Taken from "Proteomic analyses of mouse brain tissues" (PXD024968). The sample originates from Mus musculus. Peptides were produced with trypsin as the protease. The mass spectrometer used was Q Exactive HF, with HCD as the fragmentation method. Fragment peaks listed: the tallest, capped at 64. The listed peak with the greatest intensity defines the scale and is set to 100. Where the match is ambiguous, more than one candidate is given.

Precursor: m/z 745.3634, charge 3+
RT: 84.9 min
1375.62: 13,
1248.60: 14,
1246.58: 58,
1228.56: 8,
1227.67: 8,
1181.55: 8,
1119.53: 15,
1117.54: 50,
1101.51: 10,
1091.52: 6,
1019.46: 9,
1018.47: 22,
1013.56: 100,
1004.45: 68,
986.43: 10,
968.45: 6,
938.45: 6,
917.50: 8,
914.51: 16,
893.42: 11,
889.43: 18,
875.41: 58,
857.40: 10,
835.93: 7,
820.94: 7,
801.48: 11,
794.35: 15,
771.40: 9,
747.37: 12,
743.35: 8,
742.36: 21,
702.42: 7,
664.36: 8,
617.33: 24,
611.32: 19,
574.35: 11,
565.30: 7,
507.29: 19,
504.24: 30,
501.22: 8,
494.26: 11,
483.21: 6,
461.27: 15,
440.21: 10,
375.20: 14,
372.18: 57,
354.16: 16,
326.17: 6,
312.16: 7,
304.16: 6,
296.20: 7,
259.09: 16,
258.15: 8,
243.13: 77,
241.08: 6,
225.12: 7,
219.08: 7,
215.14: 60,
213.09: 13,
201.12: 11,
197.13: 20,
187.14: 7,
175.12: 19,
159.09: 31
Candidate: FETWEDDLNGIHIVAFAEK
ID confidence: moderate
Peaks accounted for: 159.09 W immonium, 258.15 y2-18, 494.26 y4, 565.30 y5, 664.36 y6, 771.40 y14^2, 835.93 y15^2, 914.51 y8